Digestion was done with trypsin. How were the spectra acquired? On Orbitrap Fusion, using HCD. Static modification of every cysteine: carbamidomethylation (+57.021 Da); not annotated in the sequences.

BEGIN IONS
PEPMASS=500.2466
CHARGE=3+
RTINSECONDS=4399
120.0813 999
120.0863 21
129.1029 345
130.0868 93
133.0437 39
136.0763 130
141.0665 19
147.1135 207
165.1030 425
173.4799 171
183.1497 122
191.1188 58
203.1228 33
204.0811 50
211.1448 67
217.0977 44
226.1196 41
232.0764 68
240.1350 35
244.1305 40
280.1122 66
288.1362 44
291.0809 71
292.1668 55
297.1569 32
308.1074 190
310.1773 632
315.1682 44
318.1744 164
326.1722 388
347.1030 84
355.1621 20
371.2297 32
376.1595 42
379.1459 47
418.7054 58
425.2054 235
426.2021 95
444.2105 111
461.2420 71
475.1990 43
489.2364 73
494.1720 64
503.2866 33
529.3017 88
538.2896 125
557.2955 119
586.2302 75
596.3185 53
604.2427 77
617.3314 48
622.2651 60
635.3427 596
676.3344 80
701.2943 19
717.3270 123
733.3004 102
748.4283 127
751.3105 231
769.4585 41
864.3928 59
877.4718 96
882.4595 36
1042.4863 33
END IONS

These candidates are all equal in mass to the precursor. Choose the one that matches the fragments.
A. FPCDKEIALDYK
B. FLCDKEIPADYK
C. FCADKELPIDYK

C, which is FCADKELPIDYK. The b and y ions that match come to 5 for A, 4 for B and 18 for C.

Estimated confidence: high, 99%
Annotated peaks: {"120.0813": "imm F", "129.1029": "y1-H2O", "130.0868": "y1-NH3", "133.0437": "imm C(cam)", "136.0763": "imm Y", "147.1135": "y1", "183.1497": "int LP-CO", "204.0811": "int CA-CO", "211.1448": "int LP", "232.0764": "int CA", "244.1305": "int DK", "280.1122": "a2", "292.1668": "y2-H2O", "308.1074": "b2", "310.1773": "y2", "315.1682": "int ADK", "318.1744": "y5 2+", "326.1722": "int PID", "347.1030": "int CAD", "371.2297": "int KEL", "376.1595": "b6 2+", "379.1459": "b3", "425.2054": "y3", "444.2105": "int ADKE", "475.1990": "int CADK", "489.2364": "int PIDY", "494.1720": "b4", "503.2866": "y8 2+", "538.2896": "y4", "596.3185": "y10 2+", "617.3314": "y5-H2O", "622.2651": "b5", "635.3427": "y5", "676.3344": "y11 2+", "733.3004": "b6-H2O", "748.4283": "y6", "751.3105": "b6", "864.3928": "b7", "877.4718": "y7"}